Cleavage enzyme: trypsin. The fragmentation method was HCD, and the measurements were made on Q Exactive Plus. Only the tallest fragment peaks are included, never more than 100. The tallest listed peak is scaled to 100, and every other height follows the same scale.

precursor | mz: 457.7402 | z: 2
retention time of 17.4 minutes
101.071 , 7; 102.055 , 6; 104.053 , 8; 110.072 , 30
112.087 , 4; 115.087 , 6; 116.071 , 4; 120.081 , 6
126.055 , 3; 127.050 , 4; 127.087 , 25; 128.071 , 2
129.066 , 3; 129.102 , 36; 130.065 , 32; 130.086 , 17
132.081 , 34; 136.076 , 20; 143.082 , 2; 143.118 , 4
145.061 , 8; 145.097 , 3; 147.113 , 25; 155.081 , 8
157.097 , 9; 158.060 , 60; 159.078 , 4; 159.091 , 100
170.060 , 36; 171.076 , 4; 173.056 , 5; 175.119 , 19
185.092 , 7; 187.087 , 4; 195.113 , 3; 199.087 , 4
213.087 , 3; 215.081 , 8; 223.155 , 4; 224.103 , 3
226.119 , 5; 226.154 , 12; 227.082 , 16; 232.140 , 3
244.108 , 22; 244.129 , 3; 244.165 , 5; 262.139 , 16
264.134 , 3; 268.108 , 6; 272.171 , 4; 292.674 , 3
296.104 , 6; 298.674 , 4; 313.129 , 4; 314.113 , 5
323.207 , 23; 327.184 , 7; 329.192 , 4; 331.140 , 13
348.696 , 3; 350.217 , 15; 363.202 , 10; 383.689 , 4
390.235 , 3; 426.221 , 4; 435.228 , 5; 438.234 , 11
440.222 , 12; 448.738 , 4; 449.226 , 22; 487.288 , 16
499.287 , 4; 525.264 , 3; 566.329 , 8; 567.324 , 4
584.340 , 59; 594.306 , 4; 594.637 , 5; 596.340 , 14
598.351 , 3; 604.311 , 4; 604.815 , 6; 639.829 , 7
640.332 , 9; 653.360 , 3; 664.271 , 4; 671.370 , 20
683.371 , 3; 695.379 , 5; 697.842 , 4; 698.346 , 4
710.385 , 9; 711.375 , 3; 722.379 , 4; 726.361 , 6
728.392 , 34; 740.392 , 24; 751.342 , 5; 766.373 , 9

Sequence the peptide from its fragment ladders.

Precursor m/z 457.7402 at 2+ works out to 913.466 Da neutral mass.

From a start of water plus a proton (19.018), the y ions read from the C-terminal end:
y1 147.113: +128.095 = K
y2 262.139: +115.026 = D
y3 390.235: +128.096 = K
y4 487.288: +97.053 = P
y5 584.340: +97.052 = P
y6 671.370: +87.030 = S
y7 728.392: +57.022 = G
Last y -> MH+ (whole peptide): 186.08 = W

b series, reading in from the N-terminus, initial value a proton (1.007):
b2 244.108: +243.101 = a gap that fits D + Q, or E + N, or G + W (order open)
b3 331.140: +87.032 = S

Peptide: WGSPPKDK | calculated mass: 913.466 Da.

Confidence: secure, 99%
Peaks accounted for: 147.113 is y1, 262.139 is y2, 390.235 is y3, 487.288 is y4, 584.340 is y5, 292.674 is y5^2, 671.370 is y6, 728.392 is y7, 244.108 is b2, 331.140 is b3, 129.102 is y1-18, 130.086 is y1-17, 244.129 is y2-18, 566.329 is y5-18, 653.360 is y6-18, 327.184 is y6-18^2, 710.385 is y7-18, 313.129 is b3-18, 751.342 is b7-17, 448.738 is parent-18^2, 449.226 is parent-17^2, 323.207 is internal PPK, 438.234 is internal PPKD, 159.091 is imm(W)